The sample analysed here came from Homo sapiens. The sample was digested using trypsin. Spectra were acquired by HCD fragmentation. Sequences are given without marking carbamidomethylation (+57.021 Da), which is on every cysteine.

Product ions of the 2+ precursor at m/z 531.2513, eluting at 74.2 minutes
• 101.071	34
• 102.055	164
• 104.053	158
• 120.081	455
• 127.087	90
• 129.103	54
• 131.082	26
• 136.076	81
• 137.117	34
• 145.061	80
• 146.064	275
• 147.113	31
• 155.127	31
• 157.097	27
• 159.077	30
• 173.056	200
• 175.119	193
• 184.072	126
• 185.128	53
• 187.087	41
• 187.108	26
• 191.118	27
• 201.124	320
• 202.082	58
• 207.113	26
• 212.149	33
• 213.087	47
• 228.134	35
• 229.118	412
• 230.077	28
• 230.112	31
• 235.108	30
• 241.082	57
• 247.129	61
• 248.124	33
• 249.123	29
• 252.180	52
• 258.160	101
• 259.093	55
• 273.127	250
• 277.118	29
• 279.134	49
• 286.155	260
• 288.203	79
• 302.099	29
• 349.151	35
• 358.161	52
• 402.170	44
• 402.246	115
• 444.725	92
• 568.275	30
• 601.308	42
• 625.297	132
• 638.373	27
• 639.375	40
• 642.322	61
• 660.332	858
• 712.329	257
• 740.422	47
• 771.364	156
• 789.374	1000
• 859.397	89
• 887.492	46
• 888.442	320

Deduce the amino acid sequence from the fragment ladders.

At charge 2+, a precursor m/z of 531.2513 gives a neutral mass of 1060.488 Da.

y series, C-terminal end first, starting from the mass of water plus a proton (19.018):
y1 175.119: +156.101 = R
y2 288.203: +113.084 = L/I
y3 402.246: +114.043 = N
y5 660.332: +258.086 = possibly E + E
y6 789.374: +129.042 = E
y7 888.442: +99.068 = V
What is left from the last y ion to MH+: 173.05 = M with the terminal +42.01

For the b series, read from the N-terminus and start from a proton (1.007):
b? 273.127: +272.120 = unidentified residues
b? 402.170: +129.043 = E

The steps fix [Acetyl]-MVE[258.086]NLR, where a mass stands for residues that they leave open. Each L may be isoleucine.

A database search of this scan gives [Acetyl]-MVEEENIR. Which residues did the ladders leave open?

Gap 258.086 -> EE (258.085)
Calculated mass 1060.486 Da; observed 1060.488 Da.

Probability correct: 0.99
Matched peaks:
102.055 → imm E
104.053 → imm M
146.064 → a1
175.119 → y1
201.124 → internal VE-28
228.134 → internal NI
229.118 → internal VE
241.082 → internal EE-18
259.093 → internal EE
273.127 → b2
288.203 → y2
358.161 → internal VEE
402.170 → b3
402.246 → y3
444.725 → y7^2
642.322 → y5-18
660.332 → y5
771.364 → y6-18
789.374 → y6
888.442 → y7